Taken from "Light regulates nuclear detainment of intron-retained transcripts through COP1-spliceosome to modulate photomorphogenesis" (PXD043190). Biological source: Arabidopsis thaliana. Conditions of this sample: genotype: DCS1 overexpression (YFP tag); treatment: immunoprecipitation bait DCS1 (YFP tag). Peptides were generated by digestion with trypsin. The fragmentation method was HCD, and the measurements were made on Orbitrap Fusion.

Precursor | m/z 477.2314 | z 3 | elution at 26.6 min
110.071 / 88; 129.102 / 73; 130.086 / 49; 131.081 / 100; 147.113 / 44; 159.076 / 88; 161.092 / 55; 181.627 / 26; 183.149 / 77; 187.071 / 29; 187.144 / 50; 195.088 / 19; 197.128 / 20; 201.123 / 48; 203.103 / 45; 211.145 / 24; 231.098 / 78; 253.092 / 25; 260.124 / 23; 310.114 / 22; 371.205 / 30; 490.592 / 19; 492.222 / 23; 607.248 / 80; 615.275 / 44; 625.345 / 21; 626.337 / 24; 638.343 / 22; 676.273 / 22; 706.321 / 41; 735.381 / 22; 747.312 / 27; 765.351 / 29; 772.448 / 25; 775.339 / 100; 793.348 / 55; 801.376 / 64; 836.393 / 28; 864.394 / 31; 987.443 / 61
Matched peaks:
110.071,immonium H
129.102,y1-H2O
130.086,y1-NH3
147.113,y1
187.144,a2
197.128,b2-H2O
371.205,y3
615.275,y5
801.376,y7
987.443,y9
Leading candidate: ITEVGESVEDHSK
Probability correct: 90%
Modified residues: none
Calculated monoisotopic mass: 1428.6733 Da
Precursor mass error: -0.6 ppm
Explained intensity: 30%
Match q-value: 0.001
Precursor neutral mass: 1428.672 Da
Residues whose order the peaks leave open: I1-V4, G5-E6, S7-V8, E9-D10, H11-S12